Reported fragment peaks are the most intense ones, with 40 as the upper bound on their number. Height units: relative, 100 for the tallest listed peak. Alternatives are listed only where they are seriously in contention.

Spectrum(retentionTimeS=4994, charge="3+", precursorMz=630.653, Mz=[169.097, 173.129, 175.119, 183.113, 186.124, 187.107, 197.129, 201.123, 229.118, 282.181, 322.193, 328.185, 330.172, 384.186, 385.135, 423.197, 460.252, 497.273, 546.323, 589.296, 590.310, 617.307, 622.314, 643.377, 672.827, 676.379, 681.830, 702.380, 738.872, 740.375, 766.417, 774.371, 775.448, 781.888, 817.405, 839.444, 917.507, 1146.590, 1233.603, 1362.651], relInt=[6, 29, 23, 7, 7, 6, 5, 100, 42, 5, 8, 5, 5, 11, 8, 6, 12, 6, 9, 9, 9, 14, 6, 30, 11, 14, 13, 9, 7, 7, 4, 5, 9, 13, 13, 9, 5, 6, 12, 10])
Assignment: DLVSIESGSK[Carbamidomethyl]DIEGLDR [0.70]; alternatively anything else [0.30]
Precursor neutral mass: 1888.937 Da
Peak labels: 201.123 a2, 229.118 b2, 175.119 y1, 617.307 y11^2+, 681.830 y12^2+, 781.888 y14^2+, 817.405 y7, 1233.603 y11, 460.252 y4, 672.827 y12-H2O^2+, 1362.651 y12, 702.380 y6, 589.296 y5, 169.097 internal-VS-H2O, 187.107 internal-VS, 328.185 b3

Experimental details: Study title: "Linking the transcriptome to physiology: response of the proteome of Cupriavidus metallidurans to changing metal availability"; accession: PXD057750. In terms of species, the sample is from Cupriavidus metallidurans CH34. The protease here was trypsin. Precursors were fragmented using HCD; instrument: Orbitrap Exploris 480.